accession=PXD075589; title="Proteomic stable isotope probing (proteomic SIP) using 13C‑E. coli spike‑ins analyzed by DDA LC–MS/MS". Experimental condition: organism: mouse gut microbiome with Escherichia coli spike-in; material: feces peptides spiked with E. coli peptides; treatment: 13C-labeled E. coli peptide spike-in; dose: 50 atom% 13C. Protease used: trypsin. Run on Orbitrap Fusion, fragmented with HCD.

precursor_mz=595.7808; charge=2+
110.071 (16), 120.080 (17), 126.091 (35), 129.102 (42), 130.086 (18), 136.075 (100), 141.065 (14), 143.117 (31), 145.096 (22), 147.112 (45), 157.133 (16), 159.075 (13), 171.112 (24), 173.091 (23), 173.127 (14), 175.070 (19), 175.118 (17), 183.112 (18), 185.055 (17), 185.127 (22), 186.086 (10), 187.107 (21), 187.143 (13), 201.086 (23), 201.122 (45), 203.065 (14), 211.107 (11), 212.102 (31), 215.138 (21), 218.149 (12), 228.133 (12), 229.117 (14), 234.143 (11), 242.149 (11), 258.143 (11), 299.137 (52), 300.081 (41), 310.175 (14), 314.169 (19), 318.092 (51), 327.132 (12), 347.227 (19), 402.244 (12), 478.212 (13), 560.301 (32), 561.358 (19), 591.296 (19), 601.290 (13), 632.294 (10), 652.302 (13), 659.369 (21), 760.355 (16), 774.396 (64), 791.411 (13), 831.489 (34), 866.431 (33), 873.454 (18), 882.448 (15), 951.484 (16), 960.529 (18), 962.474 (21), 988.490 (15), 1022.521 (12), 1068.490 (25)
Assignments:
m/z 147.112: y1
m/z 560.301: y5
m/z 659.369: y6
m/z 774.396: y7
m/z 988.490: y9
m/z 203.065: b2
m/z 318.092: b3
m/z 129.102: y1-H2O
m/z 130.086: y1-NH3
m/z 258.143: y2-NH3
m/z 185.055: b2-H2O
m/z 300.081: b3-H2O
m/z 175.070: a2
m/z 314.169: VDV internal
Likeliest peptide: DSDVDVGDLQK - 0.99
Chemical formula: C48H79N13O22
Monoisotopic mass: 1189.5463 Da
Error: +0.7 ppm
Backbone bonds with an ion: 6 of 10
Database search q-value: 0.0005
Peptide ends: one end was not made by the enzyme